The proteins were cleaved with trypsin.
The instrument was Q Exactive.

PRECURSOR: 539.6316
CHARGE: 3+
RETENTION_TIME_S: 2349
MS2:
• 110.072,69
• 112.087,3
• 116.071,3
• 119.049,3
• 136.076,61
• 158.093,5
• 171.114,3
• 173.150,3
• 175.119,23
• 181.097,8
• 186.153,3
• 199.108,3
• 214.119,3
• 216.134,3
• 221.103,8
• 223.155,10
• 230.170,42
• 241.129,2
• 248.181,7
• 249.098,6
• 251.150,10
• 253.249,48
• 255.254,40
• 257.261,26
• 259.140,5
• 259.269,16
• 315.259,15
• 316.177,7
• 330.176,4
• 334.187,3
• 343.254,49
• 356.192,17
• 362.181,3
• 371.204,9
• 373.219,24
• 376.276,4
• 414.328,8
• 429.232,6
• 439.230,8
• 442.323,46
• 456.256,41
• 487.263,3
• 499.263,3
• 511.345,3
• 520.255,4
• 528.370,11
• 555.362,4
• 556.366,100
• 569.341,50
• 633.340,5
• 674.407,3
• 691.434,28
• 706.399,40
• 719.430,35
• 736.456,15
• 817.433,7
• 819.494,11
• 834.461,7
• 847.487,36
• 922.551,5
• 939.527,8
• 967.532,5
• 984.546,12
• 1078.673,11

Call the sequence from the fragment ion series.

Precursor m/z = 539.6316, charge = 3+, neutral mass = 1615.873 Da.

In the y series, reading runs from the C-terminus and begins at water plus a proton (19.018):
y1 175.119: +156.101 = R
y3 373.219: +198.100 = possibly P + T
y4 520.255: +147.036 = M(+15.99)
y5 633.340: +113.085 = L/I
Gap from the last y ion to MH+: 983.54 = a gap of unknown composition

b series (read from the N-terminus; start 1.007, a proton):
b1 343.254: +342.247 = L/I with the terminal +229.16
b2 442.323: +99.069 = V
b3 556.366: +114.043 = N
b4 719.430: +163.064 = Y
b5 847.487: +128.057 = Q
b6 984.546: +137.059 = H

Sequence with mass gaps: [+229.1629]-LVNYQHLM[+15.9949]{198.100}R. I and L are not distinguished.

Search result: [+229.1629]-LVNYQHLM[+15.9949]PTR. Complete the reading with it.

198.100: PT, 198.100 by calculation
Whole peptide: calculated 1615.871 Da, measured 1615.873.

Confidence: confident, 99%
Fragment ions: 175.119: y1, 373.219: y3, 520.255: y4, 633.340: y5, 343.254: b1, 442.323: b2, 556.366: b3, 719.430: b4, 847.487: b5, 984.546: b6, 158.093: y1-NH3, 259.140: y2-NH3, 356.192: y3-NH3, 456.256: y4-CH4SO, 569.341: y5-CH4SO, 706.399: y6-CH4SO, 834.461: y7-CH4SO, 315.259: a1, 414.328: a2, 528.370: a3, 691.434: a4, 819.494: a5, 171.114: int PT-CO, 181.097: int PT-H2O, 199.108: int PT, 214.119: int VN, 223.155: int HL-CO, 251.150: int HL, 110.072: immonium H, 112.087: immonium R-NH3, 136.076: immonium Y, 230.170: cleaved tag